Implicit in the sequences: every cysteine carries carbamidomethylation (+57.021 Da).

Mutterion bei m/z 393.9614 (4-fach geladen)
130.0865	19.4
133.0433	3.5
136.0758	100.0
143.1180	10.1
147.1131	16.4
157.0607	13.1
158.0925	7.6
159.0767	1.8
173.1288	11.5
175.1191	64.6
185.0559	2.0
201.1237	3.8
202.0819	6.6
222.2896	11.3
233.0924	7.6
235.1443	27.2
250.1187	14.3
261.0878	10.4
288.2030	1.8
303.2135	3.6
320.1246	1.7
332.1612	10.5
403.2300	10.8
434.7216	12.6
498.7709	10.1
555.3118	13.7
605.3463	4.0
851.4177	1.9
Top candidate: SNYVLKGHRDVQ(deam)R
Match confidence: 0.98
Modified residues: deamidation on Q12
Monoisotopic mass: 1571.8168 Da
Precursor mass error: -0.2 ppm
Matched intensity: 57%
Protein: Peptidoglycan recognition protein 1 (PGLYRP1, O75594)
Organism: Homo sapiens
Measured neutral mass: 1571.816 Da
Fragment matches: 136.0758 [Y immonium], 158.0925 [y1-NH3], 175.1191 [y1], 185.0559 [b2-NH3], 202.0819 [b2], 403.2300 [y3], 434.7216 [y7++], 498.7709 [y8++], 555.3118 [y9++], 851.4177 [y7-NH3]

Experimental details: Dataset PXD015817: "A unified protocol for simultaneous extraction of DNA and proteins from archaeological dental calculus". The biological material was derived from Homo sapiens. Experimental condition: material: archaeological dental calculus. Proteins were cut into peptides with trypsin. Which instrument? Q Exactive.